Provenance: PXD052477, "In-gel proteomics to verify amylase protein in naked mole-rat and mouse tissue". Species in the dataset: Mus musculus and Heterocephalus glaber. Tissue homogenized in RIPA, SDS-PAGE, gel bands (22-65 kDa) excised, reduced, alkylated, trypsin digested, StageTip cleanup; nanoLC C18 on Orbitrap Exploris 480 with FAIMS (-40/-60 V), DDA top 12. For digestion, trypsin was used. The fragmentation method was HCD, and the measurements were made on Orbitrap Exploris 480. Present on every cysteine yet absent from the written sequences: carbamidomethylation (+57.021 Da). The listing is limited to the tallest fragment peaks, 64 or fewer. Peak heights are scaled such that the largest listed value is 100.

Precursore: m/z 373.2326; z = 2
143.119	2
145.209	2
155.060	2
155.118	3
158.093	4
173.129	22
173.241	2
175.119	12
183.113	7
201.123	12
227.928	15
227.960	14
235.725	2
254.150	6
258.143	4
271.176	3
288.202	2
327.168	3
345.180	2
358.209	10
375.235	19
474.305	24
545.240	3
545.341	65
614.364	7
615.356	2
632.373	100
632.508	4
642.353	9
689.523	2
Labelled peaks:
- y1-NH3, 158.093
- a2, 173.129
- y1, 175.119
- b2-H2O, 183.113
- b2, 201.123
- b3-H2O, 254.150
- internal SAV, 258.143
- y2-NH3, 271.176
- y2, 288.202
- internal SAVS, 345.180
- y3-NH3, 358.209
- y3, 375.235
- y4, 474.305
- y5, 545.341
- y6-H2O, 614.364
- y6, 632.373
Best hit: LSAVSLR
Reliability: 99%
Alternative assignments: none close
Mods: none
Precursor mass error: +1.7 ppm
Backbone bonds with an ion: 6 of 6
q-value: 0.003
Observed mass: 744.451 Da